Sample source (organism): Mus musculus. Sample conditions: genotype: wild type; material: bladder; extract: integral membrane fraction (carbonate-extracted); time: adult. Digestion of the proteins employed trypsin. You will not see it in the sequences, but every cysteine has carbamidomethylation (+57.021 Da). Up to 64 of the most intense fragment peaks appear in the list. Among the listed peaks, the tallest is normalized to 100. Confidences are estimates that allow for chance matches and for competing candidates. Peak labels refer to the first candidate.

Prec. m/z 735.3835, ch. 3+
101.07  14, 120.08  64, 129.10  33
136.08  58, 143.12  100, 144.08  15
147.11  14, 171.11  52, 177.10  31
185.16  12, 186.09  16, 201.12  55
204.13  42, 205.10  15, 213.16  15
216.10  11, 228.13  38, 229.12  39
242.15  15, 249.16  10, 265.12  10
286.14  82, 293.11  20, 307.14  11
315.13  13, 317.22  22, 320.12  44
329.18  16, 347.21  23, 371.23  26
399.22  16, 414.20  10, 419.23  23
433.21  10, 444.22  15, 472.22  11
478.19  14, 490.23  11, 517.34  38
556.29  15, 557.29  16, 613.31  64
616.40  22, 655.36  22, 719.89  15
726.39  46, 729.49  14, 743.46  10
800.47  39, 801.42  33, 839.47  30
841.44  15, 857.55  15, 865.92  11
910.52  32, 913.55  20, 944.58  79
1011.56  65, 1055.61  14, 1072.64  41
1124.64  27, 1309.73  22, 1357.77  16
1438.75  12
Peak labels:
- Imm-Q, 101.07
- Imm-F, 120.08
- y(1)-H2O+, 129.10
- Imm-Y, 136.08
- a(2)+, 143.12
- y(1)+, 147.11
- b(2)+, 171.11
- GF-CO internal, 177.10
- GQ internal, 186.09
- DI-CO internal, 201.12
- y(2)+, 204.13
- GF internal, 205.10
- SGA internal, 216.10
- b(3)+, 228.13
- DI internal, 229.12
- QI internal, 242.15
- YE-CO internal, 265.12
- YE internal, 293.11
- EGQ internal, 315.13
- GFD internal, 320.12
- y(5)+, 419.23
- LGFD internal, 433.21
- b(5)-H2O+, 472.22
- YEGQ internal, 478.19
- b(5)+, 490.23
- y(6)+, 556.29
- y(7)+, 613.31
- y(14)++, 655.36
- y(15)++, 719.89
- y(8)+, 726.39
- y(16)++, 801.42
- y(9)+, 839.47
- y(10)+, 910.52
- y(11)+, 1011.56
- y(12)+, 1124.64
- y(14)+, 1309.73
Call: GLGFDIYEGQITALLGHSGAGK (99%)
Mass error: +0.6 ppm | Bond coverage: 16 of 21 | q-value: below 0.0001 | Protein: ATP-binding cassette sub-family A member 9 (Abca9, Q8K449) | Location: 502-523 | Taxon: Mus musculus